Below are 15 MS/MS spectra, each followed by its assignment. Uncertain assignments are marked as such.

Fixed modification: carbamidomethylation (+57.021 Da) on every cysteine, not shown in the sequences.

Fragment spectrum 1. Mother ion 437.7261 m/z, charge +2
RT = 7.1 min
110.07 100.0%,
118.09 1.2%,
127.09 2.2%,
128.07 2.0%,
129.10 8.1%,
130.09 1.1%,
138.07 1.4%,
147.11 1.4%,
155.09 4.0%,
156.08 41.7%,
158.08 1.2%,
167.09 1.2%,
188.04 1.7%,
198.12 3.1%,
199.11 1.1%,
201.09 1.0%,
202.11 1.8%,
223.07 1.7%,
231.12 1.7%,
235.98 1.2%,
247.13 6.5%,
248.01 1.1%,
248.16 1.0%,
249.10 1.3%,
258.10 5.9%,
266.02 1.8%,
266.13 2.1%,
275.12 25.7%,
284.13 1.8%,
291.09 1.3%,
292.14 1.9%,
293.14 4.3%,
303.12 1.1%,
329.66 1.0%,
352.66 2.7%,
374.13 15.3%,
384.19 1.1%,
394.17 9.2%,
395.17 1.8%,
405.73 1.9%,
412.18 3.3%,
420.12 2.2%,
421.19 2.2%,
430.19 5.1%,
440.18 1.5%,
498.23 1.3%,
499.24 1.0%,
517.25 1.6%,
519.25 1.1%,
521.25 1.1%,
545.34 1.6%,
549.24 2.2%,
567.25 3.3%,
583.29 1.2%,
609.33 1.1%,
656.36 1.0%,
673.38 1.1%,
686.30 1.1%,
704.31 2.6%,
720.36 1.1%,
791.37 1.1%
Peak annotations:
y(1) 147.11
y(2) 248.16
y(5) 609.33
b(2) 266.13
y(1)-H2O 129.10
y(1)-NH3 130.09
y(6)-NH3 720.36
b(2)-NH3 249.10
precursor-CH4SO++ 405.73
H immonium 110.07
Proposed peptide: HQLTM(+15.99)TK (90%)
Elemental formula: C36H63N11O12S | Calculated monoisotopic mass: 873.4378 Da | Precursor mass error: -0.2 ppm | Matched intensity: 39% | Bond coverage: 3 of 6 | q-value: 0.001 | Observed mass: 873.438 Da | Residues the ladder does not order: H1-Q2, L3-M5

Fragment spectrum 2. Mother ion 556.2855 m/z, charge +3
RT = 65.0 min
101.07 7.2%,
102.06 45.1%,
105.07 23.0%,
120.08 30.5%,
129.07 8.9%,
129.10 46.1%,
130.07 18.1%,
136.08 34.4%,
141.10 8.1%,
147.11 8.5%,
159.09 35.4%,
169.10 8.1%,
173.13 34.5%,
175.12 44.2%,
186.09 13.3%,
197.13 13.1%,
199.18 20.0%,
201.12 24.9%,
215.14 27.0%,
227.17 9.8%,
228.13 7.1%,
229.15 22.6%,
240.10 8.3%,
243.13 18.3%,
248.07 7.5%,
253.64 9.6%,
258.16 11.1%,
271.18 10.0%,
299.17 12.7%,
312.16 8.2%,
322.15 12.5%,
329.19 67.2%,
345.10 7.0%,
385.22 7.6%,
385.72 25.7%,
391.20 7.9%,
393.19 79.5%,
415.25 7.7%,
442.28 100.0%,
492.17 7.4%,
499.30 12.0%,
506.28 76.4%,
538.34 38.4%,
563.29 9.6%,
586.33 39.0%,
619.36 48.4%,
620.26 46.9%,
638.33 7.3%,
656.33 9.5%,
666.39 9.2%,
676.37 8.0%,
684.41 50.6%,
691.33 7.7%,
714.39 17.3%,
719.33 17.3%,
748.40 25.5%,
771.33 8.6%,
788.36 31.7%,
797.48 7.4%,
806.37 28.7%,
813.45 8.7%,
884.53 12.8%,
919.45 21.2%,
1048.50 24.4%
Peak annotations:
y(1) 175.12
y(2) 322.15
y(3) 393.19
y(4) 506.28
y(4)++ 253.64
y(5) 619.36
y(6) 748.40
b(3) 391.20
b(5) 620.26
b(6) 719.33
b(7) 806.37
b(8) 919.45
b(9) 1048.50
y(2)-CH4SO 258.16
y(3)-CH4SO 329.19
y(4)-CH4SO 442.28
y(6)-CH4SO 684.41
b(7)-H2O 788.36
a(6) 691.33
internal DND 345.10
internal FDND 492.17
E immonium 102.06
F immonium 120.08
Proposed peptide: KFDNDVSLEIIAM(+15.99)R (99%)
Elemental formula: C72H119N19O24S | Calculated monoisotopic mass: 1665.8396 Da | Precursor mass error: -3.0 ppm | Matched intensity: 55% | Bond coverage: 10 of 13 | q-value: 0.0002 | Observed mass: 1665.835 Da | Residues the ladder does not order: K1-D3, N4-D5

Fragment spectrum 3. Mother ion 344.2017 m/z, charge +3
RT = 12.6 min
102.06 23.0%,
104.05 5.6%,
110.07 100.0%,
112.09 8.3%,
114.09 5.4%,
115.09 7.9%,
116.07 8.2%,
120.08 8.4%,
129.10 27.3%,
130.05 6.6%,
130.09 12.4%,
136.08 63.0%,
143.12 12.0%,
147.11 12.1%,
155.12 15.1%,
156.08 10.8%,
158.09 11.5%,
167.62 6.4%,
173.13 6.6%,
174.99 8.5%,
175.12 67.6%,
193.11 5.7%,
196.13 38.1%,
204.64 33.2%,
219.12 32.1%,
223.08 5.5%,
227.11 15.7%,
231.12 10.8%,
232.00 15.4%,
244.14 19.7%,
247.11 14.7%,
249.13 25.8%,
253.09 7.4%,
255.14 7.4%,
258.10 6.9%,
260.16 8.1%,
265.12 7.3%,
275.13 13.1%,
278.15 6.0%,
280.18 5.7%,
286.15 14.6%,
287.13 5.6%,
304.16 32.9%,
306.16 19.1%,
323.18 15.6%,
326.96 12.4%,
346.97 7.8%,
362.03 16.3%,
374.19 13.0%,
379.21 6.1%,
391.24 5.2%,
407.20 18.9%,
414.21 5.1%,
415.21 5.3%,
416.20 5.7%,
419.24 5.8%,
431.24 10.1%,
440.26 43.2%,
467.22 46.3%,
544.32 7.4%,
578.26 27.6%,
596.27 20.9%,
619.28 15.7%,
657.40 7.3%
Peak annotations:
y(1) 175.12
y(3) 431.24
y(4) 544.32
y(5) 657.40
b(3) 374.19
b(4)++ 244.14
y(1)-NH3 158.09
y(2)-NH3 286.15
y(3)-NH3 414.21
H immonium 110.07
R-NH3 immonium 112.09
Proposed peptide: VHHLLQQR (98%)
Elemental formula: C45H75N17O11 | Calculated monoisotopic mass: 1029.5832 Da | Precursor mass error: +0.1 ppm | Matched intensity: 25% | Bond coverage: 4 of 7 | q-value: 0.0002 | Observed mass: 1029.583 Da | Residues the ladder does not order: V1-H3

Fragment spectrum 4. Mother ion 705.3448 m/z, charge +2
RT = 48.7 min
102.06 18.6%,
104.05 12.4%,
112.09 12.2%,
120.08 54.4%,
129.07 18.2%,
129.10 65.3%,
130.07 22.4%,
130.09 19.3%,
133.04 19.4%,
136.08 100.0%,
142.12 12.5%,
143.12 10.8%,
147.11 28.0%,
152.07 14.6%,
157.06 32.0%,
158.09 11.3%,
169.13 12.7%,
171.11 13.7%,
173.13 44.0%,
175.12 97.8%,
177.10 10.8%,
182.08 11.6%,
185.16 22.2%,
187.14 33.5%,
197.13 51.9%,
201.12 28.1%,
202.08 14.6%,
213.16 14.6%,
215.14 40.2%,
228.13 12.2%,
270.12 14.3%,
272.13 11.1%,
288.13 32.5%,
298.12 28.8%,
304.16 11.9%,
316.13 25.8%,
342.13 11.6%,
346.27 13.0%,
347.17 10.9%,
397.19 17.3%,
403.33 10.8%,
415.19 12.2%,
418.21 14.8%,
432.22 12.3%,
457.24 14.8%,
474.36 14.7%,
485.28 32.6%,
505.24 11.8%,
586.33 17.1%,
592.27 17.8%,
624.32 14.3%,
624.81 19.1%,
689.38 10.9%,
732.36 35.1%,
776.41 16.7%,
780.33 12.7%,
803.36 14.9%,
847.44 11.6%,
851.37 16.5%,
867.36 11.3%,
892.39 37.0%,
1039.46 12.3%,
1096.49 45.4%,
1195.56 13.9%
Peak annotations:
y(1) 175.12
y(2) 304.16
y(3) 432.22
y(6) 732.36
y(7) 892.39
y(8) 1039.46
y(9) 1096.49
y(10) 1195.56
b(2) 215.14
y(1)-NH3 158.09
y(3)-NH3 415.19
b(2)-H2O 197.13
a(2) 187.14
E immonium 102.06
R-NH3 immonium 112.09
F immonium 120.08
C(cam) immonium 133.04
Proposed peptide: ITVGFCSNVQER (99%)
Elemental formula: C59H96N18O20S | Calculated monoisotopic mass: 1408.6769 Da | Precursor mass error: -1.3 ppm | Matched intensity: 35% | Bond coverage: 8 of 11 | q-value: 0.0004 | Observed mass: 1408.675 Da | Residues the ladder does not order: I1-T2, S7-V9

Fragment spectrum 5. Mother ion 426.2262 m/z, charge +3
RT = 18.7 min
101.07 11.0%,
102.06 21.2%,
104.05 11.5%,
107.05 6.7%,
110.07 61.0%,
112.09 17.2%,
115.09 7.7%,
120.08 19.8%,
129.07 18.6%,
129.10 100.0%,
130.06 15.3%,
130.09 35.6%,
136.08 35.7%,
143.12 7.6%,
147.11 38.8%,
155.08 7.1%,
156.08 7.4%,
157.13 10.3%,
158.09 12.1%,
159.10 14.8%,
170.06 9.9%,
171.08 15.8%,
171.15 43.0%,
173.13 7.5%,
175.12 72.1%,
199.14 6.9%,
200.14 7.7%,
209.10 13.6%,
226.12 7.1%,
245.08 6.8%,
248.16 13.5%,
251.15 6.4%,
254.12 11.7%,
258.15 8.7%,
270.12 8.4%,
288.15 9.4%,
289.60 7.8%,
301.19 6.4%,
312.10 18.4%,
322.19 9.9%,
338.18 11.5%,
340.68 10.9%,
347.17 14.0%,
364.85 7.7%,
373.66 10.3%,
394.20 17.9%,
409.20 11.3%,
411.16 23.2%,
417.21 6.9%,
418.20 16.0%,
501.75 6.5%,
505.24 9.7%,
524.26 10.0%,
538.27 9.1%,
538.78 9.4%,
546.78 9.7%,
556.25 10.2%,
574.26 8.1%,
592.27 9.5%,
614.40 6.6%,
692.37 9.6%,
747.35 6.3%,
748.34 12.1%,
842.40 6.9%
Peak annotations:
y(1) 147.11
y(2) 248.16
y(7) 842.40
y(9)++ 546.78
y(9)+++ 364.85
b(3) 322.19
y(1)-H2O 129.10
y(1)-NH3 130.09
a(2) 157.13
E immonium 102.06
H immonium 110.07
Proposed peptide: IAHLDHENVTK (99%)
Elemental formula: C55H89N17O18 | Calculated monoisotopic mass: 1275.6571 Da | Precursor mass error: -0.3 ppm | Matched intensity: 31% | Bond coverage: 5 of 10 | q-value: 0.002 | Observed mass: 1275.657 Da | Residues the ladder does not order: I1-A2, D5-V9

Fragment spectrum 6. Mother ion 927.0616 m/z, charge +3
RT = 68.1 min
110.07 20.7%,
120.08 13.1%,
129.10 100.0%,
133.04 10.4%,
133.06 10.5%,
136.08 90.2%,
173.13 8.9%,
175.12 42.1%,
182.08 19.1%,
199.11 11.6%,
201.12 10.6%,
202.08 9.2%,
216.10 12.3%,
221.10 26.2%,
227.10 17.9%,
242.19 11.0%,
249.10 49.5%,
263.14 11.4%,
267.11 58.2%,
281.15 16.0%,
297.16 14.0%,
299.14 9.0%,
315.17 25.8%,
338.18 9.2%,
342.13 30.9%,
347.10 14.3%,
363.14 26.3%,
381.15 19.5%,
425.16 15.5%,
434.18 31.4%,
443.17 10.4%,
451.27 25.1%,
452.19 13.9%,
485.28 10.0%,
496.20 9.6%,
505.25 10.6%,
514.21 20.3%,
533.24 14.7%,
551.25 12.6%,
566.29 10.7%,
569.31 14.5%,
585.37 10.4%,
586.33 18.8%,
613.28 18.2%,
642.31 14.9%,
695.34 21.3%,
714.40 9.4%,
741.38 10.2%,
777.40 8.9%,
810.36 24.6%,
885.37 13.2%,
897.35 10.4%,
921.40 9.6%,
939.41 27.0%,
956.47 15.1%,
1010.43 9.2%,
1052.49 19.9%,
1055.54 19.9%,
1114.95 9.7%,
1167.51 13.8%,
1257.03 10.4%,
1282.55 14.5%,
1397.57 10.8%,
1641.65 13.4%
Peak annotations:
y(1) 175.12
y(2) 338.18
y(3) 451.27
y(4) 566.29
y(5) 695.34
y(6) 810.36
y(7) 939.41
y(8) 1052.49
y(9) 1167.51
y(10) 1282.55
y(11) 1397.57
y(13) 1641.65
y(14)++ 885.37
y(18)++ 1114.95
y(21)++ 1257.03
b(2) 267.11
b(3) 381.15
b(4) 452.19
b(5) 551.25
b(8) 897.35
b(9) 1010.43
b(2)-H2O 249.10
b(3)-H2O 363.14
b(4)-H2O 434.18
b(5)-H2O 533.24
precursor-NH3+++ 921.40
internal LK 242.19
internal CDA 347.10
H immonium 110.07
C(cam) immonium 133.04
Y immonium 136.08
Proposed peptide: EHNAVCDALKDEDDDLEDEDLYR (99%)
Elemental formula: C113H171N31O49S | Calculated monoisotopic mass: 2778.1563 Da | Precursor mass error: +2.4 ppm | Matched intensity: 54% | Bond coverage: 18 of 22 | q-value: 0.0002 | Observed mass: 2778.163 Da | Residues the ladder does not order: E1-H2, C6-A8, D11-E12

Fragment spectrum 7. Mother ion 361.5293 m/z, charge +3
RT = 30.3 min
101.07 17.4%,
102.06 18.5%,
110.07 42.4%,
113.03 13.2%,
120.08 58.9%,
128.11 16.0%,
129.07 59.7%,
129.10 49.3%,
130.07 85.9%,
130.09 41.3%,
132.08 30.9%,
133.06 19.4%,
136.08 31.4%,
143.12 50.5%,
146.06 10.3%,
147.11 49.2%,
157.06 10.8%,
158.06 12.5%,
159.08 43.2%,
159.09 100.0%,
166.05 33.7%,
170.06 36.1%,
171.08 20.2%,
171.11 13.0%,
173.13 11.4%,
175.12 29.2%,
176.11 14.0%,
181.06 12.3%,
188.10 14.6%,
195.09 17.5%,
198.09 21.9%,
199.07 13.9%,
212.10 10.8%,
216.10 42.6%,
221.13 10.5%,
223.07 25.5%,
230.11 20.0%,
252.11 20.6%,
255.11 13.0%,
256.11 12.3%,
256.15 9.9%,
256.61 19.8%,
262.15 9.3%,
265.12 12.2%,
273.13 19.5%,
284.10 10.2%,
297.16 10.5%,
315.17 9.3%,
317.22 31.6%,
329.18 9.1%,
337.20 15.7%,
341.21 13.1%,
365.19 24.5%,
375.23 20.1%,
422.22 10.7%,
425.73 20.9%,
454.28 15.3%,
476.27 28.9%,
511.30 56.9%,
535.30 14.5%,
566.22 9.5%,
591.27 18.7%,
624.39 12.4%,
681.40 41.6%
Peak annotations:
y(1) 147.11
y(3) 317.22
y(4) 454.28
y(5) 511.30
y(5)++ 256.15
y(6) 624.39
y(7) 681.40
y(7)++ 341.21
b(2) 216.10
y(1)-H2O 129.10
y(1)-NH3 130.09
y(8)-NH3++ 425.73
b(2)-H2O 198.09
b(2)-NH3 199.07
a(2) 188.10
internal GHG 252.11
internal GIGH 365.19
H immonium 110.07
W immonium 159.09
Proposed peptide: TNWGIGHGIK (99%)
Elemental formula: C49H75N15O13 | Calculated monoisotopic mass: 1081.5669 Da | Precursor mass error: -0.7 ppm | Matched intensity: 39% | Bond coverage: 7 of 9 | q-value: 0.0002 | Observed mass: 1081.566 Da | Residues the ladder does not order: T1-N2, G8-I9

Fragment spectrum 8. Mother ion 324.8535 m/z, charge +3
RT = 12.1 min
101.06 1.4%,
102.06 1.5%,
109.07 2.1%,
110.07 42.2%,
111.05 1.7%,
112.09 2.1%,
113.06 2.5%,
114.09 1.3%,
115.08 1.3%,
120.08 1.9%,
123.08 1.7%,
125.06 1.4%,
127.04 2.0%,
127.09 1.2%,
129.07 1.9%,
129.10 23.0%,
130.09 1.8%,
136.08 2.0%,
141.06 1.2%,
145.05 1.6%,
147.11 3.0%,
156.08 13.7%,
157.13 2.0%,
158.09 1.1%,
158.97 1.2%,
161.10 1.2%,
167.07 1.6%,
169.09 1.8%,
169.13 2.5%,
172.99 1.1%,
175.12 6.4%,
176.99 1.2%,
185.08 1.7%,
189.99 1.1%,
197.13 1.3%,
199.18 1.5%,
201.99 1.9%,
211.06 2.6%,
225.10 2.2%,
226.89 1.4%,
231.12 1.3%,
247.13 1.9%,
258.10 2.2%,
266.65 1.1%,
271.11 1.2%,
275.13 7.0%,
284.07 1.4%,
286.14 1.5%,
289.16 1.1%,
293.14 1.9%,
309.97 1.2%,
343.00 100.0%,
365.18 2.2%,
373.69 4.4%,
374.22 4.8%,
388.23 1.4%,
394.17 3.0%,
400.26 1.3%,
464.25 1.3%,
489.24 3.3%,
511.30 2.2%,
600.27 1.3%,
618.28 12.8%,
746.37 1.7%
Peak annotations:
y(1) 175.12
y(3) 374.22
y(4) 489.24
y(5) 618.28
y(6) 746.37
y(6)++ 373.69
y(1)-NH3 158.09
y(5)-H2O 600.27
y(6)-NH3++ 365.18
b(3)-H2O++ 169.13
a(2) 199.18
E immonium 102.06
R-NH3 immonium 112.09
Proposed peptide: ILKEDAQR (90%)
Elemental formula: C41H73N13O14 | Calculated monoisotopic mass: 971.5400 Da | Precursor mass error: -1.4 ppm | Matched intensity: 15% | Bond coverage: 5 of 7 | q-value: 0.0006 | Observed mass: 971.539 Da | Residues the ladder does not order: A6-Q7

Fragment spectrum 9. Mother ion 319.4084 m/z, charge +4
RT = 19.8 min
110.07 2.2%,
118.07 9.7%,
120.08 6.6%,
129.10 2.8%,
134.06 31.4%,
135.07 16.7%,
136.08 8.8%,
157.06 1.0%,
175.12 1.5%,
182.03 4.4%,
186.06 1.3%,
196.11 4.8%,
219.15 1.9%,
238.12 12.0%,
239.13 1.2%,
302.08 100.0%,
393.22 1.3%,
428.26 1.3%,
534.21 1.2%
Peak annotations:
y(1) 175.12
y(4) 534.21
H immonium 110.07
F immonium 120.08
Proposed peptide: THFGGLKDEDR (60%); other (40%)
Observed mass: 1273.604 Da

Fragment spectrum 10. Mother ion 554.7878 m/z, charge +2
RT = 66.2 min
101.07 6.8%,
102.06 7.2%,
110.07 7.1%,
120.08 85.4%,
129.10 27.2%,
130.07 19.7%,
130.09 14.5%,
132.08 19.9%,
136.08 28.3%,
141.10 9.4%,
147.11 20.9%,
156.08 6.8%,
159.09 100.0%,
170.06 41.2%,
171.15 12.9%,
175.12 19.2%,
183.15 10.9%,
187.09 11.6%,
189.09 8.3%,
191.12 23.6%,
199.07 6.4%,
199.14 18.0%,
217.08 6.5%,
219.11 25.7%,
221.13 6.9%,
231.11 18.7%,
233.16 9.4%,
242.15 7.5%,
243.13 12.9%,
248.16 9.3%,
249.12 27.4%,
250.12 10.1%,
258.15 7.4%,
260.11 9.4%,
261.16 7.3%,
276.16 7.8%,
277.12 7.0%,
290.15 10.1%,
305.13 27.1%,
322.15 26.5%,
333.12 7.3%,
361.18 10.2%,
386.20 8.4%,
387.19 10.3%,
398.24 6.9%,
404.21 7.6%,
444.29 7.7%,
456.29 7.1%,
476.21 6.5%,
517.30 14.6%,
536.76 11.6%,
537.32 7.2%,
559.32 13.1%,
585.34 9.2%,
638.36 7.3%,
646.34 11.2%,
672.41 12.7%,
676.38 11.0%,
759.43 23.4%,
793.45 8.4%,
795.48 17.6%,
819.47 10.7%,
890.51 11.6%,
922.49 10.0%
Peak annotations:
y(1) 147.11
y(2) 276.16
y(3) 404.21
y(4) 517.30
y(5) 646.34
y(6) 759.43
y(7) 922.49
y(1)-H2O 129.10
y(1)-NH3 130.09
y(2)-H2O 258.15
y(3)-H2O 386.20
y(3)-NH3 387.19
a(2) 322.15
Q immonium 101.07
E immonium 102.06
Y immonium 136.08
W immonium 159.09
Proposed peptide: WYLELQEK (99%)
Elemental formula: C53H77N11O15 | Calculated monoisotopic mass: 1107.5601 Da | Precursor mass error: +0.9 ppm | Matched intensity: 33% | Bond coverage: 7 of 7 | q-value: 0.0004 | Observed mass: 1107.561 Da | Residues the ladder does not order: none

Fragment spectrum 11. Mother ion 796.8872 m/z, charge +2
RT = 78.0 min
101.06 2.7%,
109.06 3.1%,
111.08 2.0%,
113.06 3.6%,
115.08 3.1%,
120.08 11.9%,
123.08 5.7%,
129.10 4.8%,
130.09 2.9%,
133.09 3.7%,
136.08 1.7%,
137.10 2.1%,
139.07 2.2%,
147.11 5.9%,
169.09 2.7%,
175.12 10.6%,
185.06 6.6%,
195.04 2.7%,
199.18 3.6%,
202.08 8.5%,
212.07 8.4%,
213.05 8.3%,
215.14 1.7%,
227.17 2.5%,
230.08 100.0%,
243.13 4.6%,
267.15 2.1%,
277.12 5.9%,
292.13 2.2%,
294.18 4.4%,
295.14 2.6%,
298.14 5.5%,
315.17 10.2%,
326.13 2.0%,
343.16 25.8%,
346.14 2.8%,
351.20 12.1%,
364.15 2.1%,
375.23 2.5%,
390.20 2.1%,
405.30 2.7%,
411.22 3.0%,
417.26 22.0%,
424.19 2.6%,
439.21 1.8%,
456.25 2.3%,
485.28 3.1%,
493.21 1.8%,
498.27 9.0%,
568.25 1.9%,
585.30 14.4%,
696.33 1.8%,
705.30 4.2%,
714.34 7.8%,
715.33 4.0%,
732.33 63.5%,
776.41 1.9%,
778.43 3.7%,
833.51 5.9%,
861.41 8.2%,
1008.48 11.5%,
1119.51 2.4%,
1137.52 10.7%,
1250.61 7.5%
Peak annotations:
y(1) 147.11
y(2) 294.18
y(3) 351.20
y(4) 498.27
y(5) 585.30
y(6) 714.34
y(7) 861.41
y(9) 1137.52
y(10) 1250.61
b(2) 230.08
b(3) 343.16
b(4) 456.25
y(1)-H2O 129.10
y(1)-NH3 130.09
y(6)-H2O 696.33
y(9)-H2O 1119.51
b(2)-H2O 212.07
b(2)-NH3 213.05
b(3)-NH3 326.13
b(4)-NH3 439.21
b(6)-NH3 715.33
a(2) 202.08
a(3) 315.17
internal IL-CO 199.18
internal LE-CO 215.14
internal IL 227.17
internal LE 243.13
internal FF-CO 267.15
internal EF 277.12
internal SFG 292.13
internal FF 295.14
internal FES-H2O 346.14
internal FES 364.15
internal LEF 390.20
internal EFF 424.19
F immonium 120.08
Proposed peptide: DNILEFFESFGFK (99%)
Elemental formula: C77H105N15O22 | Calculated monoisotopic mass: 1591.7559 Da | Precursor mass error: +2.5 ppm | Matched intensity: 63% | Bond coverage: 10 of 12 | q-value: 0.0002 | Observed mass: 1591.760 Da | Residues the ladder does not order: D1-N2, E5-F6

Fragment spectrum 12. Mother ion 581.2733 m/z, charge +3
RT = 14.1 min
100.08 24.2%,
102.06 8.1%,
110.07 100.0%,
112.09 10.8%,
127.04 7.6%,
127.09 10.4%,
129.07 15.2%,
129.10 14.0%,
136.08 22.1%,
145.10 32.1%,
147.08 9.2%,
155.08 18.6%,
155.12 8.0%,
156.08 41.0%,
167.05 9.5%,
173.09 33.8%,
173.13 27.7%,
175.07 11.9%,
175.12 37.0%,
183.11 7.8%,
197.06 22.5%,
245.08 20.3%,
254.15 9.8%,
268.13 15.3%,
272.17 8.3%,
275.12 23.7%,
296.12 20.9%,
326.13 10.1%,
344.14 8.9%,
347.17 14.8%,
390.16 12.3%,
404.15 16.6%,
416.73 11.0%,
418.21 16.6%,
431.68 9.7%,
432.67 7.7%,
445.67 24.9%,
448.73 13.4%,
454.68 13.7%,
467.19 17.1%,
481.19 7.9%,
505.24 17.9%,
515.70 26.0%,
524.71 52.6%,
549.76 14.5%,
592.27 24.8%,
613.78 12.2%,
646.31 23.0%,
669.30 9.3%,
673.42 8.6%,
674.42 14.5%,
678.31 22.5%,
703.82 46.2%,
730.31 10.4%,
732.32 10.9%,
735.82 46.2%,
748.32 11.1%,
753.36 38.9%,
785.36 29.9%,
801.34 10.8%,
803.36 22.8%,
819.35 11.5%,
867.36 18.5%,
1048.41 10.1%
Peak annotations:
y(1) 175.12
y(2) 272.17
y(7)++ 448.73
y(9)++ 549.76
y(10)++ 613.78
y(11)++ 678.31
y(13)++ 785.36
b(2) 173.09
b(13)++ 735.82
y(7)-CH4SO++ 416.73
y(11)-CH4SO++ 646.31
y(11)-H2O++ 669.30
y(13)-CH4SO++ 753.36
b(2)-H2O 155.08
b(3)-H2O 254.15
a(2) 145.10
internal VDE-H2O 326.13
internal VDE 344.14
E immonium 102.06
H immonium 110.07
R-NH3 immonium 112.09
Proposed peptide: ATVDEQSDRPSM(+15.99)HPR (90%)
Elemental formula: C69H112N24O27S | Calculated monoisotopic mass: 1740.7849 Da | Precursor mass error: +7.5 ppm | Matched intensity: 40% | Bond coverage: 7 of 14 | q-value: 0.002 | Observed mass: 1740.798 Da | Residues the ladder does not order: A1-T2, V3-D4, S7-D8, R9-H13

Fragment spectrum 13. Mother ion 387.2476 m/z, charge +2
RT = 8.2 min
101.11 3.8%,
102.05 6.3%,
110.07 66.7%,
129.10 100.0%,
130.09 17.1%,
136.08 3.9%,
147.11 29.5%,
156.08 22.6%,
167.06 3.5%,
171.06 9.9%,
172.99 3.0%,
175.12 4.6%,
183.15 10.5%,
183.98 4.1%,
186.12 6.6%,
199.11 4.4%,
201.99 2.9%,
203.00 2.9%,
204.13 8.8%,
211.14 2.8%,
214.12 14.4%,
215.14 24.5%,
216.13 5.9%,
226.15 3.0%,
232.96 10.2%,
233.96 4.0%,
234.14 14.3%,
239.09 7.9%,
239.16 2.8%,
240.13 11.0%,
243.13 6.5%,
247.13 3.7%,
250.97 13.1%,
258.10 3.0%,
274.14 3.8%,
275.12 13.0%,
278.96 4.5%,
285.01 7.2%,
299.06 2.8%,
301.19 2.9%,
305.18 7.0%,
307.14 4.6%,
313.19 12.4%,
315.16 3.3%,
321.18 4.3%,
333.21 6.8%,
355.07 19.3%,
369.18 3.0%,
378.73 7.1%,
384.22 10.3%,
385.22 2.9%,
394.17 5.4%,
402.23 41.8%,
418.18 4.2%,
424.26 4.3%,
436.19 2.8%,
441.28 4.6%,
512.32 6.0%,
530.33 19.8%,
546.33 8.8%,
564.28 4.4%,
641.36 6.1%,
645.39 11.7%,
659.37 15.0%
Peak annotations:
y(1) 147.11
y(2) 234.14
y(3) 333.21
y(5) 546.33
y(6) 645.39
b(4) 441.28
y(1)-H2O 129.10
y(1)-NH3 130.09
y(2)-H2O 216.13
b(2)-NH3 211.14
b(4)-NH3 424.26
a(1) 101.11
precursor-NH3++ 378.73
Proposed peptide: KVNVVSK (99%)
Elemental formula: C34H64N10O10 | Calculated monoisotopic mass: 772.4807 Da | Precursor mass error: -0.1 ppm | Matched intensity: 31% | Bond coverage: 5 of 6 | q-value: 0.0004 | Observed mass: 772.481 Da | Residues the ladder does not order: N3-V4

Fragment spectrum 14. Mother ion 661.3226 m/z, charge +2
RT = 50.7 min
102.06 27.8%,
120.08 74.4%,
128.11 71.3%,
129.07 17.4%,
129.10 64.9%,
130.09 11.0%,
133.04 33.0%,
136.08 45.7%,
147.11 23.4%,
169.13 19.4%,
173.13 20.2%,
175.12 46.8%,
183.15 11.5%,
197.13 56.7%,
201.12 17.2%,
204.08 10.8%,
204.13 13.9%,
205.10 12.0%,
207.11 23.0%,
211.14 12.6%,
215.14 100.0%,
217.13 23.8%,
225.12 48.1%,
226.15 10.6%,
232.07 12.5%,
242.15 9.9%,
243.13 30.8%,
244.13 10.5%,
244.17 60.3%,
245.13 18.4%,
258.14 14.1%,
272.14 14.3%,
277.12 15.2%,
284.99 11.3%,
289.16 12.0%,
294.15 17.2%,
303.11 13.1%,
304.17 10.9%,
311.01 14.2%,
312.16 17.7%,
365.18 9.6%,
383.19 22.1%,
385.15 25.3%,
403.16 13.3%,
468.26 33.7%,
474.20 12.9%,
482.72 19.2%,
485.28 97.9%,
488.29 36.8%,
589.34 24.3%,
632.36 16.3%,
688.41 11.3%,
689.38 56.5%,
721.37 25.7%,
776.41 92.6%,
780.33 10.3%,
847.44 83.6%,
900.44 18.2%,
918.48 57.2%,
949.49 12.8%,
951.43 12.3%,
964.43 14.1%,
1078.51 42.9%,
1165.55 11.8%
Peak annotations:
y(1) 147.11
y(2) 204.13
y(6) 721.37
b(2) 243.13
y(1)-H2O 129.10
y(1)-NH3 130.09
b(2)-H2O 225.12
a(1) 102.06
a(2) 215.14
F immonium 120.08
C(cam) immonium 133.04
Proposed peptide: EIKDDPFCLGK (75%); other (25%)
Observed mass: 1320.631 Da

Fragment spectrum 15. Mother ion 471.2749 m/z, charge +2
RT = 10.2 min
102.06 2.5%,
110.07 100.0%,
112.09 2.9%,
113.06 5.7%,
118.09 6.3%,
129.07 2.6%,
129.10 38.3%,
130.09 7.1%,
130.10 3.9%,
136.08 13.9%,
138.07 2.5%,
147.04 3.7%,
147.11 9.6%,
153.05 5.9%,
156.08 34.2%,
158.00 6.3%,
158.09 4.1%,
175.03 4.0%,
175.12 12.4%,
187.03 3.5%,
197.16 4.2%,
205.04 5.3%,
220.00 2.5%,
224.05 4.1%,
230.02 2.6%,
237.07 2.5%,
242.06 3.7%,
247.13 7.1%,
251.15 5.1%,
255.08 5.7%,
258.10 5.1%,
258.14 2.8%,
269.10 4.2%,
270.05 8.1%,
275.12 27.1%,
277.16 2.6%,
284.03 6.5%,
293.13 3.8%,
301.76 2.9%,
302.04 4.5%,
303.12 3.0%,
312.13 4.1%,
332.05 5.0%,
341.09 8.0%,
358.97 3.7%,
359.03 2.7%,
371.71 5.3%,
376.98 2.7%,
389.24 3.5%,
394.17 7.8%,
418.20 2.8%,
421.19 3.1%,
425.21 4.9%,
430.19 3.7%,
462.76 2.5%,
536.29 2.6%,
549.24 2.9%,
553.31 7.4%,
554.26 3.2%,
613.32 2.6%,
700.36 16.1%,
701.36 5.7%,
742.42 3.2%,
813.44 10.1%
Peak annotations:
y(1) 147.11
y(3) 389.24
y(5) 613.32
y(6) 700.36
y(7) 813.44
b(5) 553.31
b(5)++ 277.16
y(1)-H2O 129.10
y(1)-NH3 130.09
y(2)-H2O 258.14
b(5)-NH3 536.29
precursor-NH3++ 462.76
internal SSH 312.13
internal LSSH 425.21
E immonium 102.06
H immonium 110.07
Proposed peptide: KLSSHLEK (75%); other (25%)
Observed mass: 940.535 Da

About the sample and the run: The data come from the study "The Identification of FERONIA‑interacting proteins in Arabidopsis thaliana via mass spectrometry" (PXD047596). The sample is from Arabidopsis thaliana. The study aims to identify proteins that interact with the receptor-like kinase FERONIA in Arabidopsis thaliana. Proteins were immunoprecipitated from FER-GFP transgenic plants and compared with a GFP control pull-down by mass spectrometry. Proteolysis was carried out with trypsin. MS instrument: Q Exactive HF-X | fragmentation: HCD.